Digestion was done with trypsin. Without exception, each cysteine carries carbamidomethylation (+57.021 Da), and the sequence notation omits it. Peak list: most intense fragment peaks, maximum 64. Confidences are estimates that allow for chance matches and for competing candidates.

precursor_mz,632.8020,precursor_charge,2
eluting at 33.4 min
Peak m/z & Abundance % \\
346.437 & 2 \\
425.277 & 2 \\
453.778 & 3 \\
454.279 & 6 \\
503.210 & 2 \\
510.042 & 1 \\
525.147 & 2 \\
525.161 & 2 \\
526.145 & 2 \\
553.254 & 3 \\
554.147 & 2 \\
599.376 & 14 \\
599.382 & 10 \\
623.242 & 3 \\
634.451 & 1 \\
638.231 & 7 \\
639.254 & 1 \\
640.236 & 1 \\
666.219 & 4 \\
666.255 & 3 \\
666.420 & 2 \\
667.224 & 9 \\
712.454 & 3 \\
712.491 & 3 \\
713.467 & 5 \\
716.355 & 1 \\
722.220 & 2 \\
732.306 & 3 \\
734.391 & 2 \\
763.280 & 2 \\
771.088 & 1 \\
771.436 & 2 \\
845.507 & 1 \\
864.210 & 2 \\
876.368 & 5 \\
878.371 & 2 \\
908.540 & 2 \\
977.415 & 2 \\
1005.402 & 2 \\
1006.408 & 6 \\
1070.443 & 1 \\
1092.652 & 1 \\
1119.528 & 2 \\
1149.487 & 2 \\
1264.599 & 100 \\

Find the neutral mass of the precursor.
1263.589 Da, which is the difference m/z − 1.00728 multiplied by 2.

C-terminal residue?
The residue is lysine (K).

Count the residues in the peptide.
A total of 10 residues.

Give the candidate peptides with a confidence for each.
Y[Phospho]DGHLPIEIK, near certain

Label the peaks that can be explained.
p+ (1264.599), y(5)+ (599.376), a(5)+ (638.231), b(7)+ (876.368), b(5)+ (666.219), y(8)++ (453.778), y(6)+ (712.454), b(6)+ (763.280), a(8)+ (977.415), b(8)++ (503.210), b(8)+ (1005.402)

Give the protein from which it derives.
Nicotinamide phosphoribosyltransferase (NAMPT, P43490), residues 108 to 117.